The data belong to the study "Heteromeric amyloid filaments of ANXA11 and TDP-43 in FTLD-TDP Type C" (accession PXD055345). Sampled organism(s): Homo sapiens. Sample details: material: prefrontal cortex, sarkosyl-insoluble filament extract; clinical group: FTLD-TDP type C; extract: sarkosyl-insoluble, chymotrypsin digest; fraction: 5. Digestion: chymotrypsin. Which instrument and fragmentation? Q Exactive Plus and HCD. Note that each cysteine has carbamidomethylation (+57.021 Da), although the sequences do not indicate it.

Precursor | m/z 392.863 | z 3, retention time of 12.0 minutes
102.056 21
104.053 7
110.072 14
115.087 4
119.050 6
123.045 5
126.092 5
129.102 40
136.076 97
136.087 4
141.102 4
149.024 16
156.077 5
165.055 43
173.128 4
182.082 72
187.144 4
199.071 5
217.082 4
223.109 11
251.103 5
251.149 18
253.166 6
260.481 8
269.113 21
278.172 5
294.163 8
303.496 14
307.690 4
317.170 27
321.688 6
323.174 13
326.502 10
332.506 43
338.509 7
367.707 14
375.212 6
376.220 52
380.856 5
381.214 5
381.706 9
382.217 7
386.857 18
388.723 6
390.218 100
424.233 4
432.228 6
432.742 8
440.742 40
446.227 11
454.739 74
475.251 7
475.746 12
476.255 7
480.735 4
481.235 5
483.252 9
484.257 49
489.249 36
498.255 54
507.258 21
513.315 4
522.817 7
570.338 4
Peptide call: IRERSHESY
Confidence: secure
Calculated mass: 1175.5683 Da
Share of listed intensity explained: 49%
Protein match: Sarcosine dehydrogenase, mitochondrial (SARDH, Q9UL12)
Taxon: Homo sapiens
Order not shown by the fragments: I1-R4
Annotated peaks: 102.056 imm(E) | 110.072 imm(H) | 136.076 imm(Y) | 182.082 y1 | 199.071 int(ES-18) | 217.082 int(ES) | 251.103 y2-18 | 253.166 b2-17 | 269.113 y2 | 278.172 b4^2 | 321.688 b5^2 | 381.214 b6-18^2 | 381.706 b6-17^2 | 386.857 prec-18^3 | 390.218 b6^2 | 446.227 b7-17^2 | 454.739 b7^2 | 489.249 b8-18^2 | 498.255 b8^2